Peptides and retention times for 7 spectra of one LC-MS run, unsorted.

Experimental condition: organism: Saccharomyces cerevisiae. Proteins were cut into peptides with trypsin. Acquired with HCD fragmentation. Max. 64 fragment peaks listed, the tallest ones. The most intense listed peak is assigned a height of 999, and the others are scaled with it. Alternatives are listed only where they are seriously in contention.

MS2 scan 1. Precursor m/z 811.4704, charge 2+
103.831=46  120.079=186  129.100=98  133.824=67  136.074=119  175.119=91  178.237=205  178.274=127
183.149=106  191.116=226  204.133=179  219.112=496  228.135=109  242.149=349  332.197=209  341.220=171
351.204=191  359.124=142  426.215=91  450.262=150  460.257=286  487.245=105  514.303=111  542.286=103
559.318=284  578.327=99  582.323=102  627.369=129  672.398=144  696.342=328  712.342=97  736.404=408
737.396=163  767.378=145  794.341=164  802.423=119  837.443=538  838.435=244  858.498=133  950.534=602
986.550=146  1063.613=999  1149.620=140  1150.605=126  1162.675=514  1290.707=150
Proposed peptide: AFIQVIITGTQVFGK
Confidence: 0.99
Marked peaks: 204.133 is y2, 351.204 is y3, 578.327 is y5, 736.404 is y7, 837.443 is y8, 950.534 is y9, 1063.613 is y10, 1162.675 is y11, 219.112 is b2, 332.197 is b3, 460.257 is b4, 559.318 is b5, 672.398 is b6, 129.100 is y1-H2O, 191.116 is a2, 228.135 is int. QV, 242.149 is int. IQ, 341.220 is int. IQV, 120.079 is immonium F
Recorded at 107.1 min

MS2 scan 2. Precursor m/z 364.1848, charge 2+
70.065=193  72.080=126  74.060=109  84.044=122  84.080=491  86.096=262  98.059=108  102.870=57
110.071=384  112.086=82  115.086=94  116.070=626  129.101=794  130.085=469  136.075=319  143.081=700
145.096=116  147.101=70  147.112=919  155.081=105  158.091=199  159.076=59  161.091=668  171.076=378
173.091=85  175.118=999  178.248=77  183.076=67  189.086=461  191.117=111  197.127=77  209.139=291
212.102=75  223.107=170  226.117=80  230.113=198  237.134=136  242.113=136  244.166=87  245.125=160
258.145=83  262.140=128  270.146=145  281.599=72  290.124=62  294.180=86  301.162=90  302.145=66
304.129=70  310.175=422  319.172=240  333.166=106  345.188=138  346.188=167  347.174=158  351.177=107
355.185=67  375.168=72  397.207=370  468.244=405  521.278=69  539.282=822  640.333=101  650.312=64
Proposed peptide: STAASYK
Confidence: 0.99
Marked peaks: 147.112 is y1, 310.175 is y2, 397.207 is y3, 468.244 is y4, 539.282 is y5, 270.146 is y5²⁺, 640.333 is y6, 189.086 is b2, 129.101 is y1-H2O, 130.085 is y1-NH3, 171.076 is b2-H2O, 242.113 is b3-H2O, 161.091 is a2, 212.102 is int. AAS-H2O, 230.113 is int. AAS, 74.060 is immonium T, 84.080 is immonium K-NH3, 136.075 is immonium Y
Recorded at 34.5 min

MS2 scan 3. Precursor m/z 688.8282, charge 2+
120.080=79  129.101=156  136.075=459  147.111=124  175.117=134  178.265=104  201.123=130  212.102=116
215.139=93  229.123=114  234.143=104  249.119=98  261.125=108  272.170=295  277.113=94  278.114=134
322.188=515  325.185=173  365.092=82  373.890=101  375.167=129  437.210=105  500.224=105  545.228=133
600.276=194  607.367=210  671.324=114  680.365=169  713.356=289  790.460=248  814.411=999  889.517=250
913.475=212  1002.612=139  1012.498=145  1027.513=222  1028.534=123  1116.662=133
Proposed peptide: EGYNVTLYDFR
Confidence: 0.99
Marked peaks: 175.117 is y1, 322.188 is y2, 437.210 is y3, 600.276 is y4, 713.356 is y5, 814.411 is y6, 913.475 is y7, 1027.513 is y8, 545.228 is b5-H2O, 201.123 is int. VT, 215.139 is int. TL, 278.114 is int. YN, 120.080 is immonium F, 136.075 is immonium Y
Recorded at 92.2 min

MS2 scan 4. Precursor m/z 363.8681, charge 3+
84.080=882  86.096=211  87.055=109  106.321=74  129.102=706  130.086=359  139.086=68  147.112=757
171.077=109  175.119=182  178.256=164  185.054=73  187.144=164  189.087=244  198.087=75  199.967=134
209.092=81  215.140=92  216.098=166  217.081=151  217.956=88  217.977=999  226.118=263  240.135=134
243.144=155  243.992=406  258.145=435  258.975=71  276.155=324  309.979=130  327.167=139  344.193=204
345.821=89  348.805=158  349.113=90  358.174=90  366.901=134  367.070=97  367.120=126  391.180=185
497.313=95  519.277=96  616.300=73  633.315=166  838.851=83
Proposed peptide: KNTINKDEK
Confidence: 0.99
Marked peaks: 147.112 is y1, 276.155 is y2, 391.180 is y3, 519.277 is y4, 633.315 is y5, 243.144 is b2, 344.193 is b3, 129.102 is y1-H2O, 130.086 is y1-NH3, 258.145 is y2-H2O, 616.300 is y5-NH3, 226.118 is b2-NH3, 327.167 is b3-NH3, 84.080 is immonium K-NH3, 86.096 is immonium L/I, 87.055 is immonium N
Recorded at 28.0 min

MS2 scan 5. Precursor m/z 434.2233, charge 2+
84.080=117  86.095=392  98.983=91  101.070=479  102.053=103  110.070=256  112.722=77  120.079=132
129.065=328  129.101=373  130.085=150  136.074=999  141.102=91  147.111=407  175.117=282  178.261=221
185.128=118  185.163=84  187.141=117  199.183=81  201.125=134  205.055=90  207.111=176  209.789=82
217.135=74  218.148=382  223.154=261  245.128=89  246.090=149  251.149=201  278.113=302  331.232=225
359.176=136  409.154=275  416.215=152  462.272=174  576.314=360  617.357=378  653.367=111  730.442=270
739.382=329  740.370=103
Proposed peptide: GAYNMIAK
Confidence: 0.99
Marked peaks: 147.111 is y1, 218.148 is y2, 331.232 is y3, 462.272 is y4, 576.314 is y5, 739.382 is y6, 129.065 is b2, 129.101 is y1-H2O, 130.085 is y1-NH3, 201.125 is y2-NH3, 101.070 is a2, 185.128 is int. IA, 246.090 is int. NM, 278.113 is int. YN, 409.154 is int. YNM, 84.080 is immonium K-NH3, 86.095 is immonium L/I, 136.074 is immonium Y
Recorded at 62.5 min

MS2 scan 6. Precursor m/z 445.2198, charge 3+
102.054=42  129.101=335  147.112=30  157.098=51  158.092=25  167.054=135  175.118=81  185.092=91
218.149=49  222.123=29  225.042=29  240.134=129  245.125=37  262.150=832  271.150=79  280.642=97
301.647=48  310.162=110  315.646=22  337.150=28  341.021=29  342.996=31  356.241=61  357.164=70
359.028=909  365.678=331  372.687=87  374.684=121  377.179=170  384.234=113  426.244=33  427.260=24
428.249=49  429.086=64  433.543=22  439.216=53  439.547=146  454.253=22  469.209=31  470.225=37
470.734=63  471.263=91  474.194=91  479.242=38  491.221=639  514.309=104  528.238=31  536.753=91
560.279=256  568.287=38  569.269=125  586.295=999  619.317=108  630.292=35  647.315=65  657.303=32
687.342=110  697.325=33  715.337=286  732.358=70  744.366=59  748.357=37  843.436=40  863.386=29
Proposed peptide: RNLSDEKNDSR
Confidence: 0.99
Marked peaks: 175.118 is y1, 262.150 is y2, 377.179 is y3, 491.221 is y4, 619.317 is y5, 310.162 is y5²⁺, 748.357 is y6, 374.684 is y6²⁺, 863.386 is y7, 271.150 is b2, 384.234 is b3, 471.263 is b4, 586.295 is b5, 715.337 is b6, 843.436 is b7, 479.242 is b8²⁺, 536.753 is b9²⁺, 158.092 is y1-NH3, 245.125 is y2-NH3, 474.194 is y4-NH3, 301.647 is y5-NH3²⁺, 365.678 is y6-H2O²⁺, 568.287 is b5-H2O, 569.269 is b5-NH3, 697.325 is b6-H2O, 528.238 is b9-NH3²⁺, 356.241 is a3, 687.342 is a6, 439.216 is p-H2O³⁺, 439.547 is p-NH3³⁺, 102.054 is immonium E
Recorded at 29.7 min

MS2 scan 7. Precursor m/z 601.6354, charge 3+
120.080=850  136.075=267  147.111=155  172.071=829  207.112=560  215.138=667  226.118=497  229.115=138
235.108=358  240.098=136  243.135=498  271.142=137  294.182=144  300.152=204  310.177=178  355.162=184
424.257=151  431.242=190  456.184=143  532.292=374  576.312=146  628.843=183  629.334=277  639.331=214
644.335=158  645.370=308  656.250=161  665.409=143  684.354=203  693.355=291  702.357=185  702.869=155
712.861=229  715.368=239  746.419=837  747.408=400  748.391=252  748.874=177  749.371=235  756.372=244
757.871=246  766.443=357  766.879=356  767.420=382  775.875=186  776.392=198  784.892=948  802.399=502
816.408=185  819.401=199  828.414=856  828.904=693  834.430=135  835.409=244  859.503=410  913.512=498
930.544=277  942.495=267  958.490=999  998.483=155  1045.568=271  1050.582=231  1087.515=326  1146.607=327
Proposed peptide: GNVEEQTDALTITHFK
Confidence: 0.99
Marked peaks: 147.111 is y1, 294.182 is y2, 431.242 is y3, 532.292 is y4, 645.370 is y5, 746.419 is y6, 859.503 is y7, 930.544 is y8, 1045.568 is y9, 1146.607 is y10, 702.357 is y12²⁺, 766.879 is y13²⁺, 816.408 is y14²⁺, 172.071 is b2, 271.142 is b3, 828.904 is b15²⁺, 913.512 is y8-NH3, 628.843 is y11-H2O²⁺, 629.334 is y11-NH3²⁺, 693.355 is y12-H2O²⁺, 757.871 is y13-H2O²⁺, 120.080 is immonium F
Recorded at 78.8 min